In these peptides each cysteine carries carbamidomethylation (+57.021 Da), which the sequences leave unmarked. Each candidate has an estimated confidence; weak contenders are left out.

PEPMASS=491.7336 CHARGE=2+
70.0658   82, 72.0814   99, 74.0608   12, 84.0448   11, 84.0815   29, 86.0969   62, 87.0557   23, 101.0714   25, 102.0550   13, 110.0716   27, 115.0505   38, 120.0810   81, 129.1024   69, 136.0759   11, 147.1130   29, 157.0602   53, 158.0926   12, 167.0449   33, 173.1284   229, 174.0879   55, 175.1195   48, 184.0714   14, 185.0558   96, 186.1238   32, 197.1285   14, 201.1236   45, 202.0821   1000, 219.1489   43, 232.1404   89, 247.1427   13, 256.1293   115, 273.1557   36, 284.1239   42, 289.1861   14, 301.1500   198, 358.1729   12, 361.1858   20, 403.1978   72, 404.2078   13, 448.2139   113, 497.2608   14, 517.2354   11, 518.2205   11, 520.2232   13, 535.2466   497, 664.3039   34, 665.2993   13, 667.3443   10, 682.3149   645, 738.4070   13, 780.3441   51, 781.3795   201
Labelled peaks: 175.1195 [y1+ +R], 232.1404 [y2+ +G], 361.1858 [y3+ +E], 682.3149 [y6+ +FSS], 781.3795 [y7+ +V], 202.0821 [b2+ +SN], 301.1500 [b3+ +V], 448.2139 [b4+ +F], 535.2466 [b5+ +S], 158.0926 [y1-NH3+], 664.3039 [y6-H2O+], 665.2993 [y6-NH3+], 184.0714 [b2-H2O+], 185.0558 [b2-NH3+], 284.1239 [b3-NH3+], 517.2354 [b5-H2O+], 518.2205 [b5-NH3+], 174.0879 [a2+], 273.1557 [a3+], 219.1489 [internal VF-CO], 247.1427 [internal VF], 72.0814 [immonium V], 84.0448 [immonium E-H2O], 87.0557 [immonium N], 102.0550 [immonium E], 120.0810 [immonium F]
Top hit: SNVFSSEGR
Estimated probability: 0.99
Lower-ranked matches: n/a
Molecular formula: C40H63N13O16
Calculated monoisotopic mass: 981.4516 Da
Backbone bonds with an ion: 7 of 8
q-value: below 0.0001
Precursor neutral mass: 981.453 Da
Order not shown by the fragments: S1-N2

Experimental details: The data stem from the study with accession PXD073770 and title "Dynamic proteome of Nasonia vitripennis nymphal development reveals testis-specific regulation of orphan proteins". In terms of species, the sample is from Nasonia vitripennis. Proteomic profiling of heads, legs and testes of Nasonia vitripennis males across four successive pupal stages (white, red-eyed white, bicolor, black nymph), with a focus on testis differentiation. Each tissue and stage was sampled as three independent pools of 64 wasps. Digestion of the proteins employed trypsin. MS used: Q Exactive HF.